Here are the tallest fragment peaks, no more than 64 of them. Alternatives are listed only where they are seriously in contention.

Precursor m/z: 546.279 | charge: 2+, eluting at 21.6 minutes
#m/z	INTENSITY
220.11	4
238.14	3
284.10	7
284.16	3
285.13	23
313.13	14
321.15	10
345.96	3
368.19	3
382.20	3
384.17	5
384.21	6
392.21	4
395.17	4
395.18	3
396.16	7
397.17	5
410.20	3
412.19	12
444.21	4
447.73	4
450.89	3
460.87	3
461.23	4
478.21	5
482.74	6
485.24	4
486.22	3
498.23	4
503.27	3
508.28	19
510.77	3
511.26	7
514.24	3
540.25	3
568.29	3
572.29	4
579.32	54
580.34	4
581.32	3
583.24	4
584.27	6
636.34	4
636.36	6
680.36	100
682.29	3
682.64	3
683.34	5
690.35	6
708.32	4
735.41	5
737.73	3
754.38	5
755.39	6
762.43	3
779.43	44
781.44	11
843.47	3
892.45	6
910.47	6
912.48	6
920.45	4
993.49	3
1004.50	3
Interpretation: unassigned
Measured neutral mass: 1090.543 Da

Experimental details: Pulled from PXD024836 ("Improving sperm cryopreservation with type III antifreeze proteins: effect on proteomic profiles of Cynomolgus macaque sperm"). Conditions of this sample: organism: Macaca fascicularis; material: sperm. The proteins underwent trypsin digestion. The spectra were recorded on timsTOF Pro.